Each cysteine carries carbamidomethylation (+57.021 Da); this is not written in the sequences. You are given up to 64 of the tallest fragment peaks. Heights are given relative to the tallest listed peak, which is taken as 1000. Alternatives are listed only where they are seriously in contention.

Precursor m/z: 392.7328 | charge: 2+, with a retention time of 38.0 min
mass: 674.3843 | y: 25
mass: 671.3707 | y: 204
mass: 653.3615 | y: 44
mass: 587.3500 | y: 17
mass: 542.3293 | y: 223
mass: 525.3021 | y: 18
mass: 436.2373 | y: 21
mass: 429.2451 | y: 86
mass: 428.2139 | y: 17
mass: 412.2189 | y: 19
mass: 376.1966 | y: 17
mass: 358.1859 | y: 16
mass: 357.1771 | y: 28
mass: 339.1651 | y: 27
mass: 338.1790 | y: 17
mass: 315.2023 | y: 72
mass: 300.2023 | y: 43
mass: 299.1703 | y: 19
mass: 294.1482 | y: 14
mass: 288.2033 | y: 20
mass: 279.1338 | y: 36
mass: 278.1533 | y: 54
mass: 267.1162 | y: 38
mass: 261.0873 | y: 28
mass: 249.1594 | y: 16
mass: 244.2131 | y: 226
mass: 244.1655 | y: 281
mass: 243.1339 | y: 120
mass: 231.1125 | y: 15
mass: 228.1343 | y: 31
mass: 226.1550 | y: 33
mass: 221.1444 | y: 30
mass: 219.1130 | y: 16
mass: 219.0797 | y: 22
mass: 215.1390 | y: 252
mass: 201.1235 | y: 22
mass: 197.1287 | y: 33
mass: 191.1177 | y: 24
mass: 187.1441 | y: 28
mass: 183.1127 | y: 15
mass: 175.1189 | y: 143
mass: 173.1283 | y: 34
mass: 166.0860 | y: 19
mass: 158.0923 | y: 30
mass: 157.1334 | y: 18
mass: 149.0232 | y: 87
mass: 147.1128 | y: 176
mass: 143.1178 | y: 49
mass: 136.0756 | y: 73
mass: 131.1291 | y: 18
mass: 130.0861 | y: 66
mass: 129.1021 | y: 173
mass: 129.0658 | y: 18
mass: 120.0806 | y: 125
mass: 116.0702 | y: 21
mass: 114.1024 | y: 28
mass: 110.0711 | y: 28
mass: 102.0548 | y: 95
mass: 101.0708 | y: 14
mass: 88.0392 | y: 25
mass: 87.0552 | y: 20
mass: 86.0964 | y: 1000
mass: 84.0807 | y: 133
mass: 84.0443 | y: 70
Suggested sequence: LEINAPK
Est. probability: 0.99
PTMs: none; Chemical formula: C35H61N9O11; Monoisotopic mass: 783.4491 Da; Precursor mass error: +2.5 ppm; Backbone bonds with an ion: 6 of 6; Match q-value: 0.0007; From protein: Twinfilin (EHI_186770, C4LVP4); Residues: 304-310; Protein's organism: Entamoeba histolytica; Residues whose order the peaks leave open: none
Labelled peaks: 147.1128 = y1, 244.1655 = y2, 315.2023 = y3, 429.2451 = y4, 542.3293 = y5, 671.3707 = y6, 243.1339 = b2, 129.1021 = y1-H2O, 130.0861 = y1-NH3, 226.1550 = y2-H2O, 412.2189 = y4-NH3, 525.3021 = y5-NH3, 653.3615 = y6-H2O, 215.1390 = a2, 228.1343 = internal-IN, 299.1703 = internal-INA, 339.1651 = internal-EIN-H2O, 357.1771 = internal-EIN, 428.2139 = internal-EINA, 84.0443 = immonium E-H2O, 84.0807 = immonium K-NH3, 86.0964 = immonium L/I, 87.0552 = immonium N, 102.0548 = immonium E

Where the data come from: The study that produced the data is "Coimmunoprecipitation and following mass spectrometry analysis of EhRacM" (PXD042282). Material from Entamoeba histolytica HM-1:IMSS was analysed. Conditions of this sample: strain: HM-1:IMSS; material: trophozoites; genotype: empty vector (pEhEx-HA mock); treatment: DSP crosslinking; medium: BIS medium; extract: anti-HA co-immunoprecipitation eluate. Proteins were subjected to digestion with trypsin. Measurements were performed with Orbitrap Fusion Lumos as the instrument.